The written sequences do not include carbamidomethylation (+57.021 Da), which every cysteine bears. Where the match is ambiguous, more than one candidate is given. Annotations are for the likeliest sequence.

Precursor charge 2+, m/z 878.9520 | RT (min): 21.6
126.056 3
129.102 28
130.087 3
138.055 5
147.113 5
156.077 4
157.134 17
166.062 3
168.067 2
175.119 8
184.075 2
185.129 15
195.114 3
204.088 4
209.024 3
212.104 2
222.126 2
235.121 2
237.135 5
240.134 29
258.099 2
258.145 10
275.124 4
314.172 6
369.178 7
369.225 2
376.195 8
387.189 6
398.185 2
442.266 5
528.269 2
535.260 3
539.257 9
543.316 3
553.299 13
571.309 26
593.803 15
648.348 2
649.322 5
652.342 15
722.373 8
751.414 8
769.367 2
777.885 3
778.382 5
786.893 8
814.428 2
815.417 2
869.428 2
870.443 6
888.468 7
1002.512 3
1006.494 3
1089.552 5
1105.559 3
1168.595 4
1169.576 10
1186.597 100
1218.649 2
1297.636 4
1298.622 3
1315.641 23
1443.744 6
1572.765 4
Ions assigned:
157.134: a2
175.119: y1
185.129: b2
237.135: internal HV
240.134: internal EK-H2O
258.145: internal EK
314.172: b3
369.178: internal EKE-H2O
376.195: y3
387.189: internal EKE
442.266: b4
535.260: internal PSNHV
539.257: y4
543.316: a5
553.299: b5-H2O
571.309: b5
593.803: y10^2
648.348: internal PSNHVL
649.322: y11-H2O^2
652.342: y5
722.373: y12^2
751.414: y6
777.885: y13-H2O^2
778.382: y13-NH3^2
786.893: y13^2
870.443: prec-NH3^2
888.468: y7
1002.512: y8
1006.494: b9
1089.552: y9
1105.559: b10
1168.595: y10-H2O
1169.576: y10-NH3
1186.597: y10
1218.649: b11
1297.636: y11-H2O
1298.622: y11-NH3
1315.641: y11
1443.744: y12
1572.765: y13
Potential peptides:
- AIEKEPSNHVLYSNR	near certain
Modified residues: none; Elemental formula: C76H121N23O25; Calculated monoisotopic mass: 1755.8904 Da; Precursor mass error: -0.5 ppm; Matched intensity: 82%; Neutral mass: 1755.889 Da

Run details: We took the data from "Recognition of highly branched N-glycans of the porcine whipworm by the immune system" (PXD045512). Sample: Trichuris suis. Digestion protease: trypsin. The spectra were recorded on Q Exactive.